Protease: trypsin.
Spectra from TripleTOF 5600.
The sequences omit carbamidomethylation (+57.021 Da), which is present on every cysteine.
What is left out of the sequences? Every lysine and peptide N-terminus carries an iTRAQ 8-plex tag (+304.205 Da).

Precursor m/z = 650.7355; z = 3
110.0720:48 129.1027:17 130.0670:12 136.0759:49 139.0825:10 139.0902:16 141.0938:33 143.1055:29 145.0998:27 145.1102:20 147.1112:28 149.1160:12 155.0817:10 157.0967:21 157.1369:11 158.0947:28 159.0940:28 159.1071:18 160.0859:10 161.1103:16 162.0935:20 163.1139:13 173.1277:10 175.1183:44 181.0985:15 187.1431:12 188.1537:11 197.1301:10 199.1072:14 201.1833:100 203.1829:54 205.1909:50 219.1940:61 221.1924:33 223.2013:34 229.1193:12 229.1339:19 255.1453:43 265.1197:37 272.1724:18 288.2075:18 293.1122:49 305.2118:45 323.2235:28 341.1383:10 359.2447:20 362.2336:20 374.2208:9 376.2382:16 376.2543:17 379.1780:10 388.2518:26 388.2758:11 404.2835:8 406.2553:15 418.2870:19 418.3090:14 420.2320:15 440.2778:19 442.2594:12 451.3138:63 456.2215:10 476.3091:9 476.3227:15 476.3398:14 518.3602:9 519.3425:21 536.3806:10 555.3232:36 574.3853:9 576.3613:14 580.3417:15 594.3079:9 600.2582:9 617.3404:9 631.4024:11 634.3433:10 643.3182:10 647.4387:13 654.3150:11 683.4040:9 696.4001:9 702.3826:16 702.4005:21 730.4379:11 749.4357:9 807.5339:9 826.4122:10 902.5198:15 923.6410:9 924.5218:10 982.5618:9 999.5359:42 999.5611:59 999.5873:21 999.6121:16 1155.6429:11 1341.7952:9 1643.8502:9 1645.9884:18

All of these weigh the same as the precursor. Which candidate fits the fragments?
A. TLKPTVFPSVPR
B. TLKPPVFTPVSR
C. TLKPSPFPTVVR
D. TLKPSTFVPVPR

Result: A, TLKPTVFPSVPR. In terms of matched b and y ions, the counts are 9 for A, 6 for B, 6 for C and 7 for D.

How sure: 0.99
Marked peaks:
y1	175.1183
y2	272.1724
y5	555.3232
y6	702.4005
y8	902.5198
y9	999.5611
b1	406.2553
b2	519.3425
b3++	476.3227
y1-NH3	158.0947
y2-NH3	255.1453
a3	923.6410
cleaved tag	305.2118